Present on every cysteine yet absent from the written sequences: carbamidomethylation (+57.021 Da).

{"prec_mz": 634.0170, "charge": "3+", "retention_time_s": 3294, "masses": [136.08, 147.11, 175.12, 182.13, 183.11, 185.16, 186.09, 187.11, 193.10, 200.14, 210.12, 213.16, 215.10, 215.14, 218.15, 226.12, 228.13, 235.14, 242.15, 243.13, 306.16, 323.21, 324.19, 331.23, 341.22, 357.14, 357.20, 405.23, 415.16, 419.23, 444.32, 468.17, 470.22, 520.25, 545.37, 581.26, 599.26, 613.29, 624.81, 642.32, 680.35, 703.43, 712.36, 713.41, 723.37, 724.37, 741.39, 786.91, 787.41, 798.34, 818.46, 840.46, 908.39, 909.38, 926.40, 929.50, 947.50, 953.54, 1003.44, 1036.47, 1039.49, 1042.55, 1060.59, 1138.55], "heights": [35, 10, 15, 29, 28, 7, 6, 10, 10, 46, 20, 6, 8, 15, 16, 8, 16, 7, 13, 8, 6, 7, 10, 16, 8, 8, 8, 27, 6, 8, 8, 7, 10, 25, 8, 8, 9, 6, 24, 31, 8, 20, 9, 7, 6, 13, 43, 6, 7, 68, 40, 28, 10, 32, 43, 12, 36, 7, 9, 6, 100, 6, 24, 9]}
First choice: VKNGQDVVLEDGTTIIAK (confidence 99%)
Mods: none; Chemical formula: C82H142N22O29; Calculated monoisotopic mass: 1899.0313 Da; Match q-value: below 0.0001; Source protein: Ribonuclease Z (rnz, Q8DT90); Location: 182-199; Organism: Streptococcus mutans; Measured neutral mass: 1899.029 Da; Order not shown by the fragments: V1-D6, G12-T13
Identified fragments: y2-H2O at 200.14 | b7 at 741.39 | y8 at 818.46 | y9 at 947.50 | b6 at 642.32 | b8 at 840.46 | y10 at 1060.59 | y7 at 703.43 | y3 at 331.23 | y2 at 218.15 | b7-NH3 at 724.37 | y9-H2O at 929.50 | y1 at 147.11 | y5 at 545.37 | y4 at 444.32 | b9 at 953.54 | int(NGQD) at 415.16 | b7-H2O at 723.37
Probable co-eluting peptide: QVLQYDDVMR (2+, m/z 633.81): y1 at 175.12 | b2 at 228.13 | y2 at 306.16 | b3 at 341.22 | y3 at 405.23 | y4 at 520.25 | y6 at 798.34 | y7 at 926.40 | y8 at 1039.49 | y9 at 1138.55

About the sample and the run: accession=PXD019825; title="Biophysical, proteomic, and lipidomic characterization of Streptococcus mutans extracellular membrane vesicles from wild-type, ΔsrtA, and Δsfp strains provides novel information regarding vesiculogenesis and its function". Sample organism: Streptococcus mutans serotype C. Sample conditions: material: cytoplasmic membrane; medium: Terleckyj defined medium; genotype: srtA deletion. The proteins had been digested by trypsin. MS/MS acquired on Q Exactive HF.